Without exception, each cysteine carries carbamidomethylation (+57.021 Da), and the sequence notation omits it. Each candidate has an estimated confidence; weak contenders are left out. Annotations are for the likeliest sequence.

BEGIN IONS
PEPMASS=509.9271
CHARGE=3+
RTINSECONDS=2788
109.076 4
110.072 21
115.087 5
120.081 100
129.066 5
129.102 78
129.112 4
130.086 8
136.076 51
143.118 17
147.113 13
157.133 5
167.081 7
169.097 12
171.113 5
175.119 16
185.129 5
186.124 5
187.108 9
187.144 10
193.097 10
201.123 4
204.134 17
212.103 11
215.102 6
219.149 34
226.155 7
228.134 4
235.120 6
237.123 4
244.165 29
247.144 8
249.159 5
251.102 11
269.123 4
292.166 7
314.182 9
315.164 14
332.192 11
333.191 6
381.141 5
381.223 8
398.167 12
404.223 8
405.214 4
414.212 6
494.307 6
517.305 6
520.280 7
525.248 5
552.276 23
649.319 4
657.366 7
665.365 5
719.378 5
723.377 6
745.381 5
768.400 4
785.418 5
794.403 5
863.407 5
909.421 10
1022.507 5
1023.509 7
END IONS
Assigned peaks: {"129.102": "y1-H2O", "130.086": "y1-NH3", "136.076": "Y immonium", "147.113": "y1", "186.124": "y2-H2O", "187.108": "a2", "204.134": "y2", "215.102": "b2", "314.182": "y3-H2O", "315.164": "y3-NH3", "332.192": "y3", "552.276": "y5", "665.365": "y6", "794.403": "y7", "863.407": "b7", "1022.507": "y9"}
Peptide call: VDYKIDEIGYQGK (firm, 99%)
Mods: none | Calculated mass: 1526.7617 Da | Bond coverage: 8 of 12 | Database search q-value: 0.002 | Precursor neutral mass: 1526.759 Da | Residues the ladder does not order: V1-D2, Y3-K4, I5-D6, G9-Y10

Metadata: The digest was prepared with trypsin. Mass spectrometer Q Exactive, fragmentation HCD.